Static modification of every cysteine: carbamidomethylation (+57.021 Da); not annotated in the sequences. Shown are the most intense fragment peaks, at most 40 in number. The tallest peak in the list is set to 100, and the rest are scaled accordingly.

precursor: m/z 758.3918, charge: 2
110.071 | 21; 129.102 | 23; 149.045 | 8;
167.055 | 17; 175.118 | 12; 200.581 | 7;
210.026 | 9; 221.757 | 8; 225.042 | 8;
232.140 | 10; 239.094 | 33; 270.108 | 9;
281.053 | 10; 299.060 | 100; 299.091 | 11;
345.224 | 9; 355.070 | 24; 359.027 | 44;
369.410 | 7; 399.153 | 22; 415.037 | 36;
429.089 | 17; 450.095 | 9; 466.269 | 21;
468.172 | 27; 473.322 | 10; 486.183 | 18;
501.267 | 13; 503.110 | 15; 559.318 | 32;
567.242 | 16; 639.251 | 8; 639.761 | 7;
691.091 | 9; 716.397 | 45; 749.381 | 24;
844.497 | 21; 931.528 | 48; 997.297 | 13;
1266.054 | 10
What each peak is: 175.118 y(1)+ | 232.140 y(2)+ | 345.224 y(3)+ | 473.322 y(4)+ | 716.397 y(7)+ | 844.497 y(8)+ | 931.528 y(9)+ | 466.269 y(9)++ | 559.318 y(11)++ | 270.108 b(3)+ | 399.153 b(4)+ | 486.183 b(5)+ | 468.172 b(5)-H2O+ | 567.242 b(6)-H2O+ | 749.381 precursor-H2O++
Proposed peptide: [-17.0265]-QSAESVSKGGEKLGR (99%)
Mods: cyclisation to pyroglutamate on the N-terminus
Precursor error: +0.1 ppm
Bond coverage: 10 of 14
From protein: Mitochondrial import inner membrane translocase subunit TIM44 (TIMM44, O43615)
Location: 158-172
Taxon: Homo sapiens
Neutral mass: 1514.769 Da

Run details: The study covers Homo sapiens and Mus musculus. The protein sample was treated with trypsin for digestion. Run on Q Exactive.